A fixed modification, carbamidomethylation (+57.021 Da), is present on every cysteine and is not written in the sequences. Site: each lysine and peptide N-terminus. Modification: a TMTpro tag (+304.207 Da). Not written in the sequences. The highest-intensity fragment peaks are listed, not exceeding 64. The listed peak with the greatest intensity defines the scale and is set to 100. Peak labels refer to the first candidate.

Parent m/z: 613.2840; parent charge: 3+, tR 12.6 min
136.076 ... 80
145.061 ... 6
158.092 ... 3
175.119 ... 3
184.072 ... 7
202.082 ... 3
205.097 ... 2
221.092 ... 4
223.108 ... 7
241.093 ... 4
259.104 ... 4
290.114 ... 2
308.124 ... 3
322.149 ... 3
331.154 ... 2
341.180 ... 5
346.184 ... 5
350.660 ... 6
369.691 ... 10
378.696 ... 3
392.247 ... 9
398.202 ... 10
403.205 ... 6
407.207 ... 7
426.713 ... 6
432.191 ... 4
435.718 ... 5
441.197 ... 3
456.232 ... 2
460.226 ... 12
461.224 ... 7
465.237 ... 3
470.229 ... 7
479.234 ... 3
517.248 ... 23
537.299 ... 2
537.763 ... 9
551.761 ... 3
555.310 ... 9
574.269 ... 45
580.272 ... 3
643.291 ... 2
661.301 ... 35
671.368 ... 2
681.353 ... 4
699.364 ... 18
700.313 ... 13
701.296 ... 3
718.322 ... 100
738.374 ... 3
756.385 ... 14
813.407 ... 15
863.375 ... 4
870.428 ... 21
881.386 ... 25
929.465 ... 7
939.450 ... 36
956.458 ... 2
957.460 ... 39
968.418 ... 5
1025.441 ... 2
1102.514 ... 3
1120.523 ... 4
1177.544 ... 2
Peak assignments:
136.076,imm Y
145.061,int(GS)
158.092,y1-17
175.119,y1
184.072,int(GSG-18)
202.082,int(GSG)
221.092,int(YG)
259.104,int(GSGG)
290.114,int(YGS-18)
308.124,int(YGS)
322.149,y9-18^2
331.154,y9^2
346.184,y4
350.660,y10-18^2
392.247,b1
403.205,y5
432.191,y11-18^2
441.197,y11^2
460.226,y6
517.248,y7
537.299,b2-18
555.310,b2
574.269,y8
643.291,y9-18
661.301,y9
671.368,a4
681.353,b4-18
699.364,b4
700.313,y10-18
701.296,y10-17
718.322,y10
738.374,b5-18
756.385,b5
813.407,b6
863.375,y11-18
870.428,b7
881.386,y11
929.465,a8
939.450,b8-18
957.460,b8
968.418,y12
1025.441,y13
1102.514,b9-18
1120.523,b9
1177.544,b10
Putative peptide: SYGSGGGSYGSGGGGGGGR
Confidence: very high, 99%
Next best: none in contention
Modified residues: only the fixed ones | Monoisotopic mass: 1836.8312 Da | Mass error: -0.5 ppm | Matched intensity: 86% | Bond coverage: 15 of 18 | Taxon: Homo sapiens | Observed mass: 1836.830 Da

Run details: Derived from Mus musculus. Sample conditions: extract: streptavidin-enriched biotinylated proteins; fraction: fraction 9. The proteins underwent trypsin digestion. Which fragmentation method? HCD.